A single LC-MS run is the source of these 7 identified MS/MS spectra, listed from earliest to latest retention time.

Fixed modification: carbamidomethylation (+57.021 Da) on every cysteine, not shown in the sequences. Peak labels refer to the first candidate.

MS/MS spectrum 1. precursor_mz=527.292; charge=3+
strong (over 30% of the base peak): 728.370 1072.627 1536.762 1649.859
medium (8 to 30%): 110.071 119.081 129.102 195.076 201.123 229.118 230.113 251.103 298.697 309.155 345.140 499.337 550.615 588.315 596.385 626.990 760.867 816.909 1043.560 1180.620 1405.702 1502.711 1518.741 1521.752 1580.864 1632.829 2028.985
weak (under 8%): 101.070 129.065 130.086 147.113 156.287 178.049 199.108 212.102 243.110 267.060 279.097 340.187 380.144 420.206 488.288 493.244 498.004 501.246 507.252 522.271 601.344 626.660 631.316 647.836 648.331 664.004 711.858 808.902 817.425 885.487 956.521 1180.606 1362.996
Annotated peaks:
mz,ion
110.071,immonium H
251.103,a2
279.097,b2
298.697,y5^2
380.144,b3
488.288,y8^2
499.337,y4
596.385,y5
1072.627,y9
Putative IDs:
#1 DYTKPLEHPPVKR (prob. 0.90)
Mods: none | Backbone bonds with an ion: 6 of 12

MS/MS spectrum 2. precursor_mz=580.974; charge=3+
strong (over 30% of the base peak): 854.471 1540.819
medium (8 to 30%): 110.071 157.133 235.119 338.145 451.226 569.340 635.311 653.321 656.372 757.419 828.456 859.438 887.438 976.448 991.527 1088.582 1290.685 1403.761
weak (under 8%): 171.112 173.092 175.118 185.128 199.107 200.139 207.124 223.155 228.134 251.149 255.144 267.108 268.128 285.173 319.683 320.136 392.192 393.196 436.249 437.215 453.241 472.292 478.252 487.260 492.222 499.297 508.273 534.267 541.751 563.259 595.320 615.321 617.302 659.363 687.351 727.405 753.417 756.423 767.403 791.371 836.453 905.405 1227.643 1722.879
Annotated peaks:
mz,ion
110.071,immonium H
171.112,internal TP-28
173.092,a2
175.118,y1
199.107,internal TP
207.124,internal PH-28
223.155,internal HL-28
228.134,y4-17^2
235.119,internal PH
251.149,internal HL
255.144,y2-17
267.108,internal EH
285.173,y5^2
319.683,y6-18^2
320.136,b3-18
338.145,b3
437.215,internal TTPH
451.226,b4
453.241,internal HLTT
472.292,y4
487.260,y9-18^2
534.267,b5-18
569.340,y5
595.320,y11^2
617.302,internal PHPTSP
635.311,b12^2
653.321,b6
656.372,y6
757.419,y7
836.453,y8-18
854.471,y8
859.438,a8
887.438,b8
991.527,y9
1088.582,y10
1290.685,y12
1403.761,y13
1540.819,y14
Putative IDs:
#1 AEHLTTPHPTSPLSPR (prob. 0.99)
Mods: none | Backbone bonds with an ion: 12 of 15

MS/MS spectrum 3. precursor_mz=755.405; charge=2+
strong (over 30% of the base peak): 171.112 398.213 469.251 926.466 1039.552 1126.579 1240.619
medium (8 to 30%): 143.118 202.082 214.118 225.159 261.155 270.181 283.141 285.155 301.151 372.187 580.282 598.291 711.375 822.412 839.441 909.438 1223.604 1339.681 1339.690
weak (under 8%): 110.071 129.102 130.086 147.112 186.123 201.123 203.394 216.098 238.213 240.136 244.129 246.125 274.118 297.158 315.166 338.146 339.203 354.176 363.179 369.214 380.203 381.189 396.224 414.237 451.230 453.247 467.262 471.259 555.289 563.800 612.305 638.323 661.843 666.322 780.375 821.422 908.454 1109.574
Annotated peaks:
mz,ion
110.071,immonium H
129.102,y1-18
130.086,y1-17
143.118,a2
147.112,y1
171.112,b2
186.123,internal VN-28
201.123,internal SL
202.082,internal NS
214.118,internal VN
216.098,internal SQ
244.129,y2-17
261.155,y2
270.181,b3
283.141,internal VNS-18
285.155,internal AVN
297.158,internal NSL-18
301.151,internal VNS
315.166,internal NSL
338.146,internal EAH
372.187,internal AVNS
380.203,y3-18
381.189,y3-17
398.213,y3
414.237,internal VNSL
451.230,internal LEAH
453.247,b5-18
469.251,y4
471.259,b5
555.289,y10-17^2
563.800,y10^2
580.282,y5-18
598.291,y5
612.305,y11-17^2
661.843,y12-17^2
711.375,y6
821.422,y7-18
822.412,y7-17
839.441,y7
908.454,y8-18
909.438,y8-17
926.466,y8
1039.552,y9
1126.579,y10
1223.604,y11-17
1240.619,y11
1339.690,y12
Putative IDs:
#1 VAVNSLSQLEAHNK (prob. 0.99)
Mods: none | Backbone bonds with an ion: 12 of 13

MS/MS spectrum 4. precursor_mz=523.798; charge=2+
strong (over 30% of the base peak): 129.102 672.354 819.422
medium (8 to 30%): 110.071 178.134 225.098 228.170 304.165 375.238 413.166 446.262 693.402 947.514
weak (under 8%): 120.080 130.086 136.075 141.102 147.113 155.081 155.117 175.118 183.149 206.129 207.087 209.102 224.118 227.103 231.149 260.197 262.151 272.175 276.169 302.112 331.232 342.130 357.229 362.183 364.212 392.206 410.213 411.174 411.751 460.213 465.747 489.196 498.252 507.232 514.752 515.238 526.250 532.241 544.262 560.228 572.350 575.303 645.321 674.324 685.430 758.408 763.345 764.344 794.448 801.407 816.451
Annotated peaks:
mz,ion
120.080,immonium F
129.102,y1-18
130.086,y1-17
147.113,y1
227.103,internal PE
228.170,b2
260.197,y2
276.169,internal KF
331.232,y3
342.130,internal PED
357.229,b3-18
375.238,b3
410.213,y7^2
413.166,internal PEDA
446.262,y4
465.747,y8-17^2
489.196,internal FPED
526.250,internal PEDAL
575.303,y5
672.354,y6
801.407,y7-18
819.422,y7
947.514,y8
Putative IDs:
#1 VKFPEDALK (prob. 0.99)
Mods: none | Backbone bonds with an ion: 8 of 8

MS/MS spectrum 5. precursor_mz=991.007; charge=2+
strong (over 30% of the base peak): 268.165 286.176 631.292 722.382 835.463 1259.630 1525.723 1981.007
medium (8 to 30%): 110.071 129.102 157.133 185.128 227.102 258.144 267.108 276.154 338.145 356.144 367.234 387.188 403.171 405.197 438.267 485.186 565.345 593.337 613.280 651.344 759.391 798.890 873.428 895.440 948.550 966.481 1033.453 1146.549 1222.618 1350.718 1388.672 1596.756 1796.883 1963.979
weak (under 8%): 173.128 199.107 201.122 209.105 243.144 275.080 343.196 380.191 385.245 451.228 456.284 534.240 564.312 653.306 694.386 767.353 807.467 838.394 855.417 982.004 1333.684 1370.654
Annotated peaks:
mz,ion
110.071,immonium H
129.102,y1-18
157.133,a2
173.128,internal TV-28
185.128,b2
199.107,internal PE-28
201.122,internal TV
209.105,internal AH
227.102,internal PE
243.144,internal NK
258.144,y2-18
267.108,internal HE
268.165,b3-18
275.080,internal CN
276.154,y2
286.176,b3
338.145,internal AHE
356.144,internal PEE
367.234,b4-18
380.191,internal HEL
385.245,b4
387.188,y3-18
405.197,y3
438.267,b5-18
451.228,internal AHEL
456.284,b5
485.186,internal PEEE
534.240,y4
565.345,a6
593.337,b6
613.280,y5-18
631.292,y5
694.386,a7
722.382,b7
759.391,y6
798.890,y13^2
807.467,a8
835.463,b8
855.417,y7-18
873.428,y7
948.550,b9
982.004,prec-18^2
1033.453,y8
1146.549,y9
1222.618,b11
1259.630,y10
1333.684,b12-17
1350.718,b12
1370.654,y11-18
1388.672,y11
1525.723,y12
1596.756,y13
1796.883,y15
1981.007,prec
Putative IDs:
#1 ALTVAHELLCNKPEEEK (prob. 0.99)
Mods: only the fixed ones | Backbone bonds with an ion: 14 of 16

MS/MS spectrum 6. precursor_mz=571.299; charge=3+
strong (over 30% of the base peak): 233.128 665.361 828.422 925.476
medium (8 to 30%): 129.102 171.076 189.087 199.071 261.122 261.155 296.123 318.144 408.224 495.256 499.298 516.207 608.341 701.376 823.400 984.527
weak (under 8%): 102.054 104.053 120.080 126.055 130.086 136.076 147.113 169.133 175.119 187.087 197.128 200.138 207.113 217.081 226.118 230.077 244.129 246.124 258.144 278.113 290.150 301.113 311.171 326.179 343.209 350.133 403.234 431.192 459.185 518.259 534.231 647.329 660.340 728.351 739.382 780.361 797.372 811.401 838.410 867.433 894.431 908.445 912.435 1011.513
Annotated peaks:
mz,ion
102.054,immonium E
104.053,immonium M
175.119,y1
230.077,b2
301.113,b3
326.179,y3-17
343.209,y3
499.298,y5
701.376,y7
728.351,b7
894.431,b9-18
912.435,b9
984.527,y10
1011.513,b10
Putative IDs:
#1 NDAGEKLPSVMAGVPAR (prob. 0.90)
Mods: none | Backbone bonds with an ion: 8 of 16

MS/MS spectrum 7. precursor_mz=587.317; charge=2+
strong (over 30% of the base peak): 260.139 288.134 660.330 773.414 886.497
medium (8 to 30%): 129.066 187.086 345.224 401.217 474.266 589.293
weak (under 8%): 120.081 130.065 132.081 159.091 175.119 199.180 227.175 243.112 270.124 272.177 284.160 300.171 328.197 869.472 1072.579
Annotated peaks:
mz,ion
159.091,immonium W
175.119,y1
199.180,internal LL-28
227.175,internal LL
260.139,a2
270.124,b2-18
272.177,internal WL-28
288.134,b2
300.171,internal WL
328.197,y3-17
345.224,y3
401.217,b3
474.266,y4
589.293,y5
660.330,y6
773.414,y7
869.472,y8-17
886.497,y8
1072.579,y9
Putative IDs:
#1 TWLLADEGLR (prob. 0.99)
Mods: none | Backbone bonds with an ion: 8 of 9

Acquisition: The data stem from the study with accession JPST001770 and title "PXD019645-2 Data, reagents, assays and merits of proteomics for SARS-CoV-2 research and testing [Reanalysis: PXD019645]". Digestion: trypsin. Instrument = Orbitrap Fusion Lumos.